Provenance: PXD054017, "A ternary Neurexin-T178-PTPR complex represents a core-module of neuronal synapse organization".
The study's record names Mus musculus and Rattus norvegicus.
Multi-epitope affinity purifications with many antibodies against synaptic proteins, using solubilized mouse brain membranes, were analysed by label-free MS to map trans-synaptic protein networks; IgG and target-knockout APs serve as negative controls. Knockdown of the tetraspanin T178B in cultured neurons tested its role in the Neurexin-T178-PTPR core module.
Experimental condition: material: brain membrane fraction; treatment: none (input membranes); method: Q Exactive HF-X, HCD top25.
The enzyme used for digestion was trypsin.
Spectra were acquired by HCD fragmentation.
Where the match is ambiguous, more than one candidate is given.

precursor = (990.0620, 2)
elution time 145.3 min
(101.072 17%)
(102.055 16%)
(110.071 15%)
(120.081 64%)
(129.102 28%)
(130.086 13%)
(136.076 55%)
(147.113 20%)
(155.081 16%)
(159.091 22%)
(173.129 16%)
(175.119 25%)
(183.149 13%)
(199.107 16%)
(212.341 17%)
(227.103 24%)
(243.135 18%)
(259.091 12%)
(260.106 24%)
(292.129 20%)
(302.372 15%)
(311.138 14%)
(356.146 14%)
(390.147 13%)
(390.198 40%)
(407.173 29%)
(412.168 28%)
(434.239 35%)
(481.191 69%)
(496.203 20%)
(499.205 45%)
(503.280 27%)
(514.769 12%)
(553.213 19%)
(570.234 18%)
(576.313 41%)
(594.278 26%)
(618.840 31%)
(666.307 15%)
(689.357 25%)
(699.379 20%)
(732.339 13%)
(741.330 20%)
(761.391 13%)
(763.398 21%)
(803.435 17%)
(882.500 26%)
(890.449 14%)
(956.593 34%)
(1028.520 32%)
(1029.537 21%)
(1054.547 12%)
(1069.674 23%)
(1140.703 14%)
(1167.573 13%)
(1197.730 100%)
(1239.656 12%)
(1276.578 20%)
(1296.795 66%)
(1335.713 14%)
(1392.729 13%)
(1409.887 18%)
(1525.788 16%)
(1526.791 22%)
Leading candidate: QMFYIVGAITLNNLLLR, high, 99%
Modified residues: none
Monoisotopic mass: 1978.1074 Da
Explained intensity: 33%
Matched peaks: 101.072 a1; 120.081 imm. F; 136.076 imm. Y; 175.119 y1; 260.106 b2; 390.147 b3-NH3; 407.173 b3; 553.213 b4-NH3; 570.234 b4; 956.593 y8; 1069.674 y9; 1140.703 y10; 1197.730 y11; 1296.795 y12; 1409.887 y13